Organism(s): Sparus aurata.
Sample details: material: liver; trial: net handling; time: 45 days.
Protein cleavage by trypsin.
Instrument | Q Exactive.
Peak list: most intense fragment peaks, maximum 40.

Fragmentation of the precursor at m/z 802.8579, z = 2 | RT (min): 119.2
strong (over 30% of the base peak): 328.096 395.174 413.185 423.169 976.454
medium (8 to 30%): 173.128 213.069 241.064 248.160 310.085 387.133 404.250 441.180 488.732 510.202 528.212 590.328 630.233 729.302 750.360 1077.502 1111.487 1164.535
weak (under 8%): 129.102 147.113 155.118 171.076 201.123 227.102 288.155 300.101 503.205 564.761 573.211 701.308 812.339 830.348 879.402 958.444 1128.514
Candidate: C(+39.99)PSLSTPEC(+57.02)WGVTK
P(correct): 75%
Lower-ranked matches: another sequence or form (confidence 25%)
Neutral mass: 1603.701 Da
What each peak is:
y1	147.11
y2	248.16
y4	404.25
y5	590.33
y6	750.36
y7	879.40
y8	976.45
y8++	488.73
y9	1077.50
y10	1164.54
b2	241.06
b3	328.10
b4	441.18
b5	528.21
y1-H2O	129.10
y8-H2O	958.44
b3-H2O	310.09
b4-H2O	423.17
b5-H2O	510.20
a2	213.07
a3	300.10
a4	413.19
internal-SL-CO	173.13
internal-SL	201.12
internal-PE	227.10
internal-SLS	288.16
internal-PEC(+57.02)	387.13
internal-C(+57.02)WGV	503.21
internal-PEC(+57.02)W	573.21
internal-PEC(+57.02)WG	630.23
internal-PEC(+57.02)WGV	729.30